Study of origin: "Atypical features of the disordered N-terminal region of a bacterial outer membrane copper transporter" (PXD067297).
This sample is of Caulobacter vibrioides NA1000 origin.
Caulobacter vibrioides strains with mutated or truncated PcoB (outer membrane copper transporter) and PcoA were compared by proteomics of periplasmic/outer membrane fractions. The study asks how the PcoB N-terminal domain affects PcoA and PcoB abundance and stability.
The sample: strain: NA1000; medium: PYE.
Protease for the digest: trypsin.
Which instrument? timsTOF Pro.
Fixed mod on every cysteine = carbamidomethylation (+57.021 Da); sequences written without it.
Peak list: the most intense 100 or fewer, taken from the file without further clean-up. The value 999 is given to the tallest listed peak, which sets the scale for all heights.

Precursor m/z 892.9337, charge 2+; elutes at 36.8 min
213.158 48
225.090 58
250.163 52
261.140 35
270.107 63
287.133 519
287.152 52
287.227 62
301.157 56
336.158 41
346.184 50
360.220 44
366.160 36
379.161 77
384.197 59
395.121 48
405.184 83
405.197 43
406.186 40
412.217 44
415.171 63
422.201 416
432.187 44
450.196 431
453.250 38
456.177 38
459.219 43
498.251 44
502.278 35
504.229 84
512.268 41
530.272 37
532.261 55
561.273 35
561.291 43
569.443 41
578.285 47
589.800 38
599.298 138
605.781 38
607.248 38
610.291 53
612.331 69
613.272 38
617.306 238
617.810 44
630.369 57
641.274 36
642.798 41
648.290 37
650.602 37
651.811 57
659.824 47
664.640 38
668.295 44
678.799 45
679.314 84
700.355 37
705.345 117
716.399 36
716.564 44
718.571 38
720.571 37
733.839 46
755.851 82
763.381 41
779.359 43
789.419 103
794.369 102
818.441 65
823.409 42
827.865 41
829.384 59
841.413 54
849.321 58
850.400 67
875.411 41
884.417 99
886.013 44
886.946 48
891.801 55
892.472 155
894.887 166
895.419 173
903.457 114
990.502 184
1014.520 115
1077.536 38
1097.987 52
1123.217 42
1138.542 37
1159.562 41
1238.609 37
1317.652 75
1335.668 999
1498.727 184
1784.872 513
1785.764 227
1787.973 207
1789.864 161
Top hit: TNAYPTFSNPANFNVK (0.99)
Molecular formula: C81H117N21O25
Calculated monoisotopic mass: 1783.8529 Da
Precursor mass error: -0.1 ppm
Explained intensity: 37%
From protein: TonB-dependent receptor (CCNA_03248, A0A0H3CB68)
Location: 276-291
Species: Caulobacter vibrioides
Neutral mass: 1783.853 Da
Specificity: one end was not made by the enzyme
Residues the ladder does not order: T1-A3, P10-F13, N14-K16
Ions assigned: 360.220 y3 +NVK, 789.419 y7, 903.457 y8 +N, 990.502 y9 +S, 1238.609 y11 +TF, 1335.668 y12 +P, 1498.727 y13 +Y, 287.133 b3 +TNA, 450.196 b4 +Y, 648.290 b6 +PT, 1317.652 y12-H2O, 659.824 y12-NH3 2+, 270.107 b3-NH3, 432.187 b4-H2O, 422.201 a4, 884.417 precursor-NH3 2+